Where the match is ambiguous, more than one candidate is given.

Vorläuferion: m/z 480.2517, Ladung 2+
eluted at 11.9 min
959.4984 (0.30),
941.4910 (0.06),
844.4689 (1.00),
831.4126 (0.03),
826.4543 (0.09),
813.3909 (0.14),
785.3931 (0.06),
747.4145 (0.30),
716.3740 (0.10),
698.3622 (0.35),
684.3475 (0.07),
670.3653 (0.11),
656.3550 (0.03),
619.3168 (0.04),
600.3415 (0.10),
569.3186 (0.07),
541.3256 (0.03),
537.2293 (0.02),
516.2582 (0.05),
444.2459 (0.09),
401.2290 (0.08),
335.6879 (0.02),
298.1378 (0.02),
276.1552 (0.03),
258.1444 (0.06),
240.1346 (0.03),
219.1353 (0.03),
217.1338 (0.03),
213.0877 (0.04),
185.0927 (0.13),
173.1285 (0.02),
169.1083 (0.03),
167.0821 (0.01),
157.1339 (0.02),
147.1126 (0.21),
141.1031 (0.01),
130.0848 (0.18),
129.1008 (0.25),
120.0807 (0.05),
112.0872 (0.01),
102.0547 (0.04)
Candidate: DPFRPAEK
Confidence: 0.99
Elemental formula: C43H66N12O13
Share of listed intensity explained: 86%
Cleavages seen: 6 of 7
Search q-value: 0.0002
Neutral mass: 958.489 Da
Order not shown by the fragments: P5-A6
Matched peaks: 102.0547 -> imm E, 112.0872 -> imm R-NH3, 120.0807 -> imm F, 129.1008 -> y1-H2O, 130.0848 -> y1-NH3, 147.1126 -> y1, 185.0927 -> a2, 213.0877 -> b2, 258.1444 -> y2-H2O, 276.1552 -> y2, 298.1378 -> int(PAE), 401.2290 -> int(PFR), 444.2459 -> y4, 516.2582 -> b4, 569.3186 -> int(PFRPA), 600.3415 -> y5, 656.3550 -> a6, 684.3475 -> b6, 698.3622 -> int(PFRPAE), 747.4145 -> y6, 785.3931 -> a7, 813.3909 -> b7, 826.4543 -> y7-H2O, 844.4689 -> y7, 959.4984 -> p

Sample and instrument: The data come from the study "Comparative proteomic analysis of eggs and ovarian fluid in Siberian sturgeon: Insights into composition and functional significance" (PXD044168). Sample origin: Acipenser baerii. Proteins were subjected to digestion with trypsin. Acquisition instrument: Orbitrap Exploris 480.